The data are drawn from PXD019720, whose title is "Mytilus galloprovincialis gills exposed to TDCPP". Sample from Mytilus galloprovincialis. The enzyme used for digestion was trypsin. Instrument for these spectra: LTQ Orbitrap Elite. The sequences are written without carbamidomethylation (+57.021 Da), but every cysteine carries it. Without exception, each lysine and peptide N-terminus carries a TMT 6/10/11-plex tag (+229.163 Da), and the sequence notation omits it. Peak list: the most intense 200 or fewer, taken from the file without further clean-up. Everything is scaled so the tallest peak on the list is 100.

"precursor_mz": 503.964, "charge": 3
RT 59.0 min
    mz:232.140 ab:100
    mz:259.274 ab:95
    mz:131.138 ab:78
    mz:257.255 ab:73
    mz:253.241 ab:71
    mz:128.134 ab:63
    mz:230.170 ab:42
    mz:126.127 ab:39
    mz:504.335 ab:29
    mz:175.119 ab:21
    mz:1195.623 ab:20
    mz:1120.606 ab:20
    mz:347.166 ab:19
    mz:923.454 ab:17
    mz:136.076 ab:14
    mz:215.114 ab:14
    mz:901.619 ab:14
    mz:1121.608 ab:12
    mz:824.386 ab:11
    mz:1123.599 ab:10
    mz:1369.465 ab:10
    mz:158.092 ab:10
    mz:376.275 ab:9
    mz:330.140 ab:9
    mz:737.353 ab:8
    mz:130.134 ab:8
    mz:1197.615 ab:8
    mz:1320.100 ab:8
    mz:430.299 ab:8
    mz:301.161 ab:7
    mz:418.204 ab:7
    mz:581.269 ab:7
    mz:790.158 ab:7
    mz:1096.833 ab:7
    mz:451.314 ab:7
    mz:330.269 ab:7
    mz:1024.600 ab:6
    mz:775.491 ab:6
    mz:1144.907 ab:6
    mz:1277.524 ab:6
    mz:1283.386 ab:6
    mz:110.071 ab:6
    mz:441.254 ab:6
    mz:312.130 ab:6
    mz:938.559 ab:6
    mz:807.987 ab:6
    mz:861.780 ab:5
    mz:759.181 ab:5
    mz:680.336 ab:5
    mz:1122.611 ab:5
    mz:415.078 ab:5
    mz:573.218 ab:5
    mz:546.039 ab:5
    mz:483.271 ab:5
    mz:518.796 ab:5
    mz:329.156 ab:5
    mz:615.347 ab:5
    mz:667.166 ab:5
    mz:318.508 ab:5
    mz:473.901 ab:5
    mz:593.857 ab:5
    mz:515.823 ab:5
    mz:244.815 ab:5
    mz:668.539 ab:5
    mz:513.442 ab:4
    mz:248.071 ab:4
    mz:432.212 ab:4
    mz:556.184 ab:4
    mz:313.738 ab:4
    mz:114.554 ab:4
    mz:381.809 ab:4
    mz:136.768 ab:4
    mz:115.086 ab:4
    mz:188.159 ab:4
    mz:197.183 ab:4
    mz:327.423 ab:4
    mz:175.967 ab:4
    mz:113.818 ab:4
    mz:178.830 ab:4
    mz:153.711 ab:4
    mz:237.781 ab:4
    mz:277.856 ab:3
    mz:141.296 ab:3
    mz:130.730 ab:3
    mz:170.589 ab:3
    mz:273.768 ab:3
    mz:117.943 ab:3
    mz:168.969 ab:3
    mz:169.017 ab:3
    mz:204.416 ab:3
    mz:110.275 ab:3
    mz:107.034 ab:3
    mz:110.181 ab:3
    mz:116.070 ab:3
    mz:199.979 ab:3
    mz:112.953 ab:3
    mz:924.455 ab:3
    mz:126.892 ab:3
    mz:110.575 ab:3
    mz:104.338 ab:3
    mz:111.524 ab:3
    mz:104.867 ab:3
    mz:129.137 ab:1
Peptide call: KVSGVYAN[+0.9840]GR 99%
PTMs: deamidation on N8 | Monoisotopic mass: 1508.8717 Da | Share of listed intensity explained: 41% | Bond coverage: 9 of 9 | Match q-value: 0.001 | Taxon: Mytilus galloprovincialis | Stretches of unproven order: none
Ion assignments: 175.119 y1, 232.140 y2, 347.166 y3, 418.204 y4, 581.269 y5, 680.336 y6, 737.353 y7, 824.386 y8, 923.454 y9, 158.092 y1-NH3, 215.114 y2-NH3, 329.156 y3-H2O, 330.140 y3-NH3, 136.076 Y immonium, 230.170 whole tag, 126.127 reporter ion, 128.134 reporter ion, 129.137 reporter ion, 130.134 reporter ion, 131.138 reporter ion, 924.455 y9 13C